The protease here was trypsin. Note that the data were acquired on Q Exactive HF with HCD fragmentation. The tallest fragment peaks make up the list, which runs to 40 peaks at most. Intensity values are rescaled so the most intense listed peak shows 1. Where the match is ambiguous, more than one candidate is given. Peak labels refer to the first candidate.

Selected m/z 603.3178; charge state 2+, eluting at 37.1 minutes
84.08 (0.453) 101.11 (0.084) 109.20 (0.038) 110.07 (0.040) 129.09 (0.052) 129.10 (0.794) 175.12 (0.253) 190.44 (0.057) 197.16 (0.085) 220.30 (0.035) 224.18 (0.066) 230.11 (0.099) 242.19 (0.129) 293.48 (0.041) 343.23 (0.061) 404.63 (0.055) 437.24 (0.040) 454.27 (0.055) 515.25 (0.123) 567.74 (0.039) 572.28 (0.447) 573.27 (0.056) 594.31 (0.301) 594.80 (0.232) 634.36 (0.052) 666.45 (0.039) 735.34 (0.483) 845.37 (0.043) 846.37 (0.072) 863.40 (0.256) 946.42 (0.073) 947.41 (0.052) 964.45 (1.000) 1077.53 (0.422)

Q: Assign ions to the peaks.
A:
- y1 +R, 175.12
- y4 +PQD, 515.25
- y5 +G, 572.28
- y6 +Y, 735.34
- y7 +Q, 863.40
- y8 +T, 964.45
- y9 +L, 1077.53
- b2 +KL, 242.19
- b3 +T, 343.23
- b5 +QY, 634.36
- y7-NH3, 846.37
- b2-H2O, 224.18
- b4-NH3, 454.27
- a1, 101.11
- prec-H2O++, 594.31
- prec-NH3++, 594.80
- int(TQ), 230.11
- imm. K-NH3, 84.08

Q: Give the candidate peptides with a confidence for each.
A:
1. KLTQYGPQDR	99%

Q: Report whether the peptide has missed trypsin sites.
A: 1 found, after K1.